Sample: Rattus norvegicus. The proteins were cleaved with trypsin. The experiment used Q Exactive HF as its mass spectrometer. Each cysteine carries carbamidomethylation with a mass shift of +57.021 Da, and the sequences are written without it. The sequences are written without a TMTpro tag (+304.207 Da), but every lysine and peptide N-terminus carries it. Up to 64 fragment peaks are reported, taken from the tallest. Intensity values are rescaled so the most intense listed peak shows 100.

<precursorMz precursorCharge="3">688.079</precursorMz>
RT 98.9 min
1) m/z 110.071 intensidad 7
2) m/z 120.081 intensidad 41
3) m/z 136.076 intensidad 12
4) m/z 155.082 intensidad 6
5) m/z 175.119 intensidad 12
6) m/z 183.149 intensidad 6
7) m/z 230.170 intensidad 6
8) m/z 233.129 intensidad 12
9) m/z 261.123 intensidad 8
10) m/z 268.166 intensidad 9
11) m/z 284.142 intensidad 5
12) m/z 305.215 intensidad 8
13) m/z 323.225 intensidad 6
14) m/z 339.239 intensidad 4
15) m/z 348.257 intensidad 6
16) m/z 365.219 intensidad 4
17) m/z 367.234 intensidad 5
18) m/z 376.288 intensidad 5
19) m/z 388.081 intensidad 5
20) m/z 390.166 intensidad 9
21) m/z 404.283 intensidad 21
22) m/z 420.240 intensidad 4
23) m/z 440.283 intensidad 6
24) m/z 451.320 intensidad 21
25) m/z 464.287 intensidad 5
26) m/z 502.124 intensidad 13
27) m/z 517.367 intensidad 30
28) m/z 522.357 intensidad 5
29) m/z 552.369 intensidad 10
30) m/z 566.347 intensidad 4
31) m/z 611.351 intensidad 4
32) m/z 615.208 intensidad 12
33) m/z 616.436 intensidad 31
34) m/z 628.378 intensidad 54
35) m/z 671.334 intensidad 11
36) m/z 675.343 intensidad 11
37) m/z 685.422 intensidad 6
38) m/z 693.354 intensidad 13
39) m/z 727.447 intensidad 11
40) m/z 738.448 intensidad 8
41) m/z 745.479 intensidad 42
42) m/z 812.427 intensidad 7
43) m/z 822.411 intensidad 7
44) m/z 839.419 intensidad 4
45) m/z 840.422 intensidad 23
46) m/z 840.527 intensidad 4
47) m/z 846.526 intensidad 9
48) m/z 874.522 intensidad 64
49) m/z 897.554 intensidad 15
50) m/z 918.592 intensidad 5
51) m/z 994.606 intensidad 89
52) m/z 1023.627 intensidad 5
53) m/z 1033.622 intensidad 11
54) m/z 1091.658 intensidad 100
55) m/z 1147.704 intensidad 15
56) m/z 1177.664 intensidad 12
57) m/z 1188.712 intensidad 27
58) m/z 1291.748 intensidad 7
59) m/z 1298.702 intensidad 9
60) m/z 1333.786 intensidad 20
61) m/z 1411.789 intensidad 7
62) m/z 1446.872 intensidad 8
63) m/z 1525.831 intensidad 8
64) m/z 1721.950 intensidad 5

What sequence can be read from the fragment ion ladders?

Given a precursor m/z of 688.079 and a charge of 3+, the neutral mass equals 2061.215 Da.

y-ion series, C-terminus onward, starting at 19.018 (water plus a proton):
y1 175.119: +156.101 = R
y? 628.378: +453.259 = a stretch that the mass alone does not identify
y? 727.447: +99.069 = V
y? 840.527: +113.080 = L/I
y? 897.554: +57.027 = G
y? 994.606: +97.052 = P
y? 1091.658: +97.052 = P
y? 1188.712: +97.054 = P
From the final y ion to the whole peptide (MH+): 873.51 = a stretch that the mass alone does not identify

b ladder (N-terminus first), start = proton (1.007):
b1 404.283: +403.276 = V with the terminal +304.21
b2 517.367: +113.084 = L/I
b3 616.436: +99.069 = V
b4 745.479: +129.043 = E
b5 874.522: +129.043 = E

What the steps support is VLVEEPPPGLV(453.259 Da)R; they leave the rest open. Any L could be I.

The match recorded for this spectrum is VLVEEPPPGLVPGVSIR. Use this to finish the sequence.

PGVSI weighs 453.259, for the gap of 453.259.
Total: 2061.216 Da calculated, 2061.215 Da from the precursor.

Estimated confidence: 99%
Interpreted peaks:
- y1+ +R, 175.119
- y6+, 628.378
- y7+ +V, 727.447
- y8+ +L, 840.527
- y9+ +G, 897.554
- y10+ +P, 994.606
- y11+ +P, 1091.658
- y12+ +P, 1188.712
- b1+ +V, 404.283
- b2+ +L, 517.367
- b3+ +V, 616.436
- b4+ +E, 745.479
- b5+ +E, 874.522
- y6-NH3+, 611.351
- a1+, 376.288
- a5+, 846.526
- int(PG), 155.082
- int(PGL), 268.166
- int(PPGL), 365.219
- int(PGLV), 367.234
- int(PPGLV), 464.287
- tag ion, 305.215